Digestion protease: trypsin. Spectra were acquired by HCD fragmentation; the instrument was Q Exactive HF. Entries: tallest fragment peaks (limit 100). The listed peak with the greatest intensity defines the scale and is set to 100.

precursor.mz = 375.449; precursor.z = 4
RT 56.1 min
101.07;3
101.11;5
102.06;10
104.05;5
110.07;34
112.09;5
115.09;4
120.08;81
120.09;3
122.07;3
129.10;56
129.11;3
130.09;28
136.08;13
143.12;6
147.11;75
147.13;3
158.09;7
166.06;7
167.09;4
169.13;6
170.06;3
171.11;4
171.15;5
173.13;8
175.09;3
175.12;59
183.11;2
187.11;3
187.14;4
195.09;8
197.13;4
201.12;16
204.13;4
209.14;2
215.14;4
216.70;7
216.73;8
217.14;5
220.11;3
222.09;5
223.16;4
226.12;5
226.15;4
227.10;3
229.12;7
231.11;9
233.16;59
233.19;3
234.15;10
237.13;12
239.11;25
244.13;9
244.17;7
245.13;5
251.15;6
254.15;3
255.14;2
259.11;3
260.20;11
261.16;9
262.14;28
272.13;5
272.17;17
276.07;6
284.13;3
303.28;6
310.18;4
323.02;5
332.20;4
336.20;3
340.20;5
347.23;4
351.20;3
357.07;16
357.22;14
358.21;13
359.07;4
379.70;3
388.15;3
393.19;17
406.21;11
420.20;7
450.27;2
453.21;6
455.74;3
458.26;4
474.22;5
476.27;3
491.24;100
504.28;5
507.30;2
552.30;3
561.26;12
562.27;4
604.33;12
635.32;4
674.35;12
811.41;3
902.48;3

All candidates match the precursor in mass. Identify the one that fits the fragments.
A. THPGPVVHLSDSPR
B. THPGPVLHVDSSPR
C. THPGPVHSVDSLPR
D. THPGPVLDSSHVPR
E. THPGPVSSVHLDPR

(A)
How many b and y ions does each candidate match? 9 for A, 6 for B, 5 for C, 5 for D and 5 for E.

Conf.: 99%
Interpreted peaks:
mz,ion
175.12,y1 +R
272.17,y2 +P
561.26,y5 +SDS
674.35,y6 +L
811.41,y7 +H
406.21,y7²⁺
455.74,y8²⁺ +V
239.11,b2 +TH
393.19,b4 +PG
158.09,y1-NH3
255.14,y2-NH3
504.28,b10-H2O²⁺
110.07,H immonium
112.09,R-NH3 immonium
129.11,R immonium